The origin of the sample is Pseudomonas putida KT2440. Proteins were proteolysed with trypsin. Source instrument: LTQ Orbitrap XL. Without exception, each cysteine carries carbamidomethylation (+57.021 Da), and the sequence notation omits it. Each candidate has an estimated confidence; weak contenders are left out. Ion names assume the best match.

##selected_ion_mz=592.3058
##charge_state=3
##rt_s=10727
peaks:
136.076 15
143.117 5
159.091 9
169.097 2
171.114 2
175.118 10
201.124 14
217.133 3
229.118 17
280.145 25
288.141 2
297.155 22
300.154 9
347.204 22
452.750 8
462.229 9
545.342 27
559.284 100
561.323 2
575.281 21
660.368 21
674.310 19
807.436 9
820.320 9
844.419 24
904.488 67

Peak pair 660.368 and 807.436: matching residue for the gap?
For a gap of 147.068, the match is phenylalanine (F), with residue mass 147.068.

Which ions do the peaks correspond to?
175.12 is y1 +R; 545.34 is y5; 660.37 is y6 +D; 807.44 is y7 +F; 904.49 is y8 +P; 452.75 is y8(2+); 229.12 is b2 +VE; 300.15 is b3 +A; 575.28 is b5 +FQ; 201.12 is a2; 143.12 is internal GI-CO; 169.10 is internal PA; 171.11 is internal GI; 297.16 is internal QPA

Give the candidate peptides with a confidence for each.
VEAFQPAQPFDGIISR
How sure: 0.99
Competing matches: none close
Probably co-isolated: WEDQFNLGLDPDTAR, 3+, precursor 592.94. Ions: 347.20 is y3; 462.23 is y4; 559.28 is y5; 674.31 is y6; 820.32 is b6; 844.42 is y8